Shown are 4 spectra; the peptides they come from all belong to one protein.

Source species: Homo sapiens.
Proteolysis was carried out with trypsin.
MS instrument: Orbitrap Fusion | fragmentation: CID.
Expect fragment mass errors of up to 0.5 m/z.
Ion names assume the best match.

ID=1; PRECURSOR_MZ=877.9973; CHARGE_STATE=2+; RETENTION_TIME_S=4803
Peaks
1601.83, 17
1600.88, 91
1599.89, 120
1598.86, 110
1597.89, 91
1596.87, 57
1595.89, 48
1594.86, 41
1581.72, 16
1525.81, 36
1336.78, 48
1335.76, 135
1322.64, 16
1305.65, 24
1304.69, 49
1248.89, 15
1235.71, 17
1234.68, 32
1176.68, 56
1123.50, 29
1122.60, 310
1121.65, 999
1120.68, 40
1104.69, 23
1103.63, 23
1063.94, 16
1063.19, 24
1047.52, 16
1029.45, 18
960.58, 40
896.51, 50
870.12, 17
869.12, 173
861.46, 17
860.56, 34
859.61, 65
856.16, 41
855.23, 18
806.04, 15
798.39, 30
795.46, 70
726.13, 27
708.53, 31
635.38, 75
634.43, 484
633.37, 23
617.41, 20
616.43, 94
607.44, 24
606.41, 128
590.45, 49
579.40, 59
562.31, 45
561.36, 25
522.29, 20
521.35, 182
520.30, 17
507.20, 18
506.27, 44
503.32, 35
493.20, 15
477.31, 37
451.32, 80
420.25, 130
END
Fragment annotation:
* 1121.65 = y7
* 634.43 = b3
* 1122.60 = y7 13C
* 521.35 = b2
* 869.12 = parent-H2O++
* 1335.76 = y9
* 420.25 = b1
* 606.41 = a3
* 616.43 = b3-H2O
* 451.32 = y1
* 635.38 = b3 13C
* 795.46 = y4
* 859.61 = b5
* 579.40 = y2
* 1176.68 = b8
* 896.51 = y5
* 1304.69 = b9
* 1336.78 = y9 13C
* 562.31 = y2-NH3
* 960.58 = b6
* 503.32 = b2-H2O
* 860.56 = b5 13C
* 1234.68 = y8
* 708.53 = y3
* 1305.65 = b9 13C
* 1104.69 = y7-NH3
* 1103.63 = y7-H2O
* 522.29 = b2 13C
* 1235.71 = y8 13C
Likeliest peptide: (+304.21)-DTIPQTSEQK(+304.21) (confidence 99%)

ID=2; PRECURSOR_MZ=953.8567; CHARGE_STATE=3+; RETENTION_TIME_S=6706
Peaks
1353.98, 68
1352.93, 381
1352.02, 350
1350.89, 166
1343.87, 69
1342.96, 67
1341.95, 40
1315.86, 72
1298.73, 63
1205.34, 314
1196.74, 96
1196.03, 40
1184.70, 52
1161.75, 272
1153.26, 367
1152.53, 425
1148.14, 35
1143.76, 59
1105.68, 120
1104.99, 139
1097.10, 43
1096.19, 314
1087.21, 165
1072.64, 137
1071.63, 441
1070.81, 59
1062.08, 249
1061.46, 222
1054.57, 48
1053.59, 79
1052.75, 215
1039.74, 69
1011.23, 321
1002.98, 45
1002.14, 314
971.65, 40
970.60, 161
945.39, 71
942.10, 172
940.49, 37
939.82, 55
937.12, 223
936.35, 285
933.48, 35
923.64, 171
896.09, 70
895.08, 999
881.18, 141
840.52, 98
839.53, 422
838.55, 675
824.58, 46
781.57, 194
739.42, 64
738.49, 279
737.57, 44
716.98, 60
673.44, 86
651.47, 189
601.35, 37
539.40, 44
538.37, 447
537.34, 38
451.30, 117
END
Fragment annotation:
* 895.08 = b11++
* 838.55 = a2 or b10++
* 538.37 = y2
* 1071.63 = y7
* 839.53 = y5
* 1011.23 = b13++
* 1002.14 = b13-H2O++
* 1096.19 = b15-H2O++
* 1205.34 = b17++
* 738.49 = y4
* 1161.75 = b16++
* 1061.46 = b14++
* 1052.75 = b14-H2O++
* 781.57 = b9++
* 651.47 = y3
* 970.60 = y6
* 1104.99 = b15++
* 1072.64 = y7 13C
* 451.30 = y1
* 840.52 = y5 13C
* 673.44 = b7++
* 739.42 = y4 13C
* 1298.73 = y9
* 716.98 = b8++
* 737.57 = b1
* 539.40 = y2 13C
* 971.65 = y6 13C
* 601.35 = b5++
Likeliest peptide: (+304.21)-K(+304.21)ETSFGSSENITMTSLSK(+304.21) (confidence 99%)

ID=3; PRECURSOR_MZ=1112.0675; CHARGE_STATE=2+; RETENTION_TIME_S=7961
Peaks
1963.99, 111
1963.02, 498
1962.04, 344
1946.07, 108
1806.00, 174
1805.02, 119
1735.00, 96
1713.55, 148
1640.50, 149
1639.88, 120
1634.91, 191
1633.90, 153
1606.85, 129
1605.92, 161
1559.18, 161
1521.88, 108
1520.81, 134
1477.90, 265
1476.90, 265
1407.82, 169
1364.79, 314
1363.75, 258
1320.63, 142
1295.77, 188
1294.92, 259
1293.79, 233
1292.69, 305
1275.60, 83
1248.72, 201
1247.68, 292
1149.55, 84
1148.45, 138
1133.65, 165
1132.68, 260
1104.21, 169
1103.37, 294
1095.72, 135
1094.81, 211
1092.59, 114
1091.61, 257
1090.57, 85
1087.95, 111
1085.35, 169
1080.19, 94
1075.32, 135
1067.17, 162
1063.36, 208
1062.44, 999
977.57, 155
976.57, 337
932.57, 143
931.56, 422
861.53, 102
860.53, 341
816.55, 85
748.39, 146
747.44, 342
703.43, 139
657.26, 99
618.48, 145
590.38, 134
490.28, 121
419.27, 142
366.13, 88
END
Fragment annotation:
* 1963.02 = b15 13C
* 931.56 = b6
* 1962.04 = b15
* 747.44 = b4
* 860.53 = b5
* 976.57 = y8
* 1292.69 = y11
* 1103.37 = parent-H2O++
* 1247.68 = b9
* 1476.90 = y13
* 1477.90 = y13 13C
* 1132.68 = y10
* 1363.75 = y12
* 1091.61 = b7
* 1293.79 = y11 13C
* 1248.72 = b9 13C
* 1634.91 = b12 13C
* 1407.82 = b10
* 1133.65 = y10 13C
* 1605.92 = y14
* 977.57 = y8 13C
* 1633.90 = b12
* 748.39 = b4 13C
* 618.48 = b3
* 932.57 = b6 13C
* 419.27 = b1
* 703.43 = y6
* 1520.81 = b11
* 590.38 = y5 or a3
* 1606.85 = y14 13C
* 490.28 = b2
* 1805.02 = y16
* 1092.59 = b7 13C
* 1521.88 = b11 13C
* 861.53 = b5 13C
* 816.55 = y7
* 1275.60 = y11-NH3
Likeliest peptide: (+304.21)-NAQELAC(+57.02)GVC(+57.02)LLNVDSR (confidence 99%)

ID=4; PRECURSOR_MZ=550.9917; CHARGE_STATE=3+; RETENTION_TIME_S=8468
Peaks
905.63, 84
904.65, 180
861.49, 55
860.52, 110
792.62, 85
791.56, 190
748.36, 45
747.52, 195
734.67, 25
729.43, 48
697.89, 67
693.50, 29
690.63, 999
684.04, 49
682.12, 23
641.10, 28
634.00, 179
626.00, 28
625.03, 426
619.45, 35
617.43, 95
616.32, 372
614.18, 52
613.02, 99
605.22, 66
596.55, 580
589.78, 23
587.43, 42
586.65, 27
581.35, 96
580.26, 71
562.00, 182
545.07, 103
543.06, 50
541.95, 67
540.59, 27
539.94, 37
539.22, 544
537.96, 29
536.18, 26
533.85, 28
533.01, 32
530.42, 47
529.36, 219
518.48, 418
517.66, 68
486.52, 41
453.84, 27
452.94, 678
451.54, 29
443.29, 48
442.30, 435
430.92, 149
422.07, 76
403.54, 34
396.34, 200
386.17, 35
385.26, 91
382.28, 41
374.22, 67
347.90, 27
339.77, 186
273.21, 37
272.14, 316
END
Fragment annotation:
* 690.63 = b10++
* 452.94 = b5++
* 596.55 = b8-H2O++
* 442.30 = y4
* 625.03 = b9-H2O++
* 518.48 = b6++
* 616.32 = y6
* 272.14 = y2
* 529.36 = y5
* 396.34 = b4++
* 747.52 = y7
* 791.56 = b4
* 339.77 = b3++
* 562.00 = b7++
* 904.65 = b5
* 634.00 = b9++
* 430.92 = y8++
* 860.52 = y8
* 545.07 = parent-H2O+++
* 581.35 = b2
* 385.26 = y3
* 792.62 = b4 13C
* 905.63 = b5 13C
* 374.22 = y7++
* 861.49 = y8 13C
* 443.29 = y4 13C
* 530.42 = y5 13C
* 748.36 = y7 13C
Likeliest peptide: (+304.21)-LYPILMSSGLPR (confidence 99%)

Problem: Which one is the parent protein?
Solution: Synergin gamma (SYNRG, Q9UMZ2).

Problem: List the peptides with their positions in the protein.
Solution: LYPILMSSGLPR (321-332), KETSFGSSENITMTSLSK (929-946), DTIPQTSEQK (969-978), NAQELACGVCLLNVDSR (1241-1257).

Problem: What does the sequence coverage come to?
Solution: 4% (57 of 1314 residues).